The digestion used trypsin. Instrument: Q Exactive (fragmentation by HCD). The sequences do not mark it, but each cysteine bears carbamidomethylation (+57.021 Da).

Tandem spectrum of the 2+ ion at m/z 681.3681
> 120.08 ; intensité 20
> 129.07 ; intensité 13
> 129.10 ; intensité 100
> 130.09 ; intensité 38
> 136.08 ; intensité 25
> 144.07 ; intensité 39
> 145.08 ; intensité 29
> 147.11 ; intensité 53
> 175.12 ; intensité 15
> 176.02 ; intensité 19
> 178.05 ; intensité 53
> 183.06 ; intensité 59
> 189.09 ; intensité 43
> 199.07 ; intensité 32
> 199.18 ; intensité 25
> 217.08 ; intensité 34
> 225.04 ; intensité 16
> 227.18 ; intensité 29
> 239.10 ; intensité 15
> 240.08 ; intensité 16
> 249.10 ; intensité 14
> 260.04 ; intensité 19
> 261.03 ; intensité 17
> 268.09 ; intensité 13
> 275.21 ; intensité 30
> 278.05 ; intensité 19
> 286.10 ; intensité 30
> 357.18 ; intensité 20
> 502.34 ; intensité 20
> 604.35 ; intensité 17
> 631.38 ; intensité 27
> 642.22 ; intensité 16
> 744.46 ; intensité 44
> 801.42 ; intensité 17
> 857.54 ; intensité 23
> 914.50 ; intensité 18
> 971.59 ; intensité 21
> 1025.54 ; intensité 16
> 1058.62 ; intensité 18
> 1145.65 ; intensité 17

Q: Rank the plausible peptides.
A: DTSSNLLENIKK
How sure: 99%

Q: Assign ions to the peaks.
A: [(129.10, "y1-H2O"), (130.09, "y1-NH3"), (147.11, "y1"), (189.09, "a2"), (199.07, "b2-H2O"), (217.08, "b2"), (275.21, "y2"), (286.10, "b3-H2O"), (357.18, "int LEN"), (502.34, "y4"), (631.38, "y5"), (744.46, "y6"), (857.54, "y7"), (971.59, "y8"), (1058.62, "y9"), (1145.65, "y10")]

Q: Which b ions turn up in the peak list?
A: b2.

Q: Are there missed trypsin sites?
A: Cleavage was missed after K11, for a total of 1.

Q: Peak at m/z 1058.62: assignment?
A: That peak, m/z 1058.62, is y9: the last 9 residues (SNLLENIKK), charge 1+.

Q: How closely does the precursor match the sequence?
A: m/z calculated: 681.3672. Resulting error: +1.3 ppm.